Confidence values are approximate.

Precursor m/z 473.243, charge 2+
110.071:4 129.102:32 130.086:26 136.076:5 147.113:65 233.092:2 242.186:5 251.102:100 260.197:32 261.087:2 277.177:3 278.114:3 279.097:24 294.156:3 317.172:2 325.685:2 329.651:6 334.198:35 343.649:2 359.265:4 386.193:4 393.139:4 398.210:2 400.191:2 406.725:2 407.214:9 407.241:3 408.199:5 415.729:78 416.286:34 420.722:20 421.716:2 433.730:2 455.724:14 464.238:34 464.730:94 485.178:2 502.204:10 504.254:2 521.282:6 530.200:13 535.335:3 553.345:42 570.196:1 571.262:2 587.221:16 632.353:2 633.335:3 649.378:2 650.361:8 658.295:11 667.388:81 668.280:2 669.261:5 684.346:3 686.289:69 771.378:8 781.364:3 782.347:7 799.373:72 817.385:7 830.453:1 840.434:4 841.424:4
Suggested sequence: DYNHGVLK
Certainty: very strong, 99%
Formula: C42H64N12O13; Explained intensity: 91%
Peak identities: 110.071 immonium H | 129.102 y1-18 | 130.086 y1-17 | 136.076 immonium Y | 147.113 y1 | 242.186 y2-18 | 251.102 a2 | 260.197 y2 | 261.087 b2-18 | 277.177 y5^2+ | 278.114 YN internal | 279.097 b2 | 294.156 HGV internal | 325.685 y6-17^2+ | 334.198 y6^2+ | 343.649 b6^2+ | 359.265 y3 | 393.139 b3 | 400.191 b7^2+ | 407.214 y7-17^2+ | 407.241 HGVL internal | 408.199 NHGV internal | 415.729 y7^2+ | 416.286 y4 | 464.238 precursor-18^2+ | 464.730 precursor-17^2+ | 502.204 a4 | 530.200 b4 | 553.345 y5 | 570.196 b5-17 | 587.221 b5 | 650.361 y6-17 | 658.295 a6 | 667.388 y6 | 668.280 b6-18 | 669.261 b6-17 | 686.289 b6 | 771.378 a7 | 781.364 b7-18 | 782.347 b7-17 | 799.373 b7 | 830.453 y7

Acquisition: Sample conditions: run type: standard. Ion dissociation was performed by HCD. Origin: chemical peptide synthesis.